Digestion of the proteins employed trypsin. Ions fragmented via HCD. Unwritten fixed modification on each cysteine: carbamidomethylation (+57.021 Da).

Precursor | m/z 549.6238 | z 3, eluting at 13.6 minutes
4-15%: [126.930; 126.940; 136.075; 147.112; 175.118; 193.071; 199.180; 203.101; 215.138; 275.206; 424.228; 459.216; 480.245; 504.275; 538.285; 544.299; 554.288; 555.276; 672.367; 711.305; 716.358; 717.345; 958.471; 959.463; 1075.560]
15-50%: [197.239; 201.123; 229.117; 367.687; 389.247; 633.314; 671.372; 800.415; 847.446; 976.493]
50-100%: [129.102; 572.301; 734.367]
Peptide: KSDAGLVEISE[+14.0157]DNKK (prob. 80%)
Neutral mass: 1645.850 Da
Fragment assignments: 734.367 y6 | 572.301 b6 | 129.102 y1-H2O | 800.415 b8 | 847.446 y7 | 671.372 b7 | 976.493 y8 | 201.123 internal IS | 367.687 y6++ | 389.247 y3 | 229.117 internal VE | 459.216 b5 | 504.275 y4 | 555.276 b6-NH3 | 554.288 b6-H2O | 716.358 y13++ | 147.112 y1 | 1075.560 y9 | 959.463 y8-NH3 | 424.228 y7++ | 958.471 y8-H2O | 538.285 y9++ | 717.345 y6-NH3 | 275.206 y2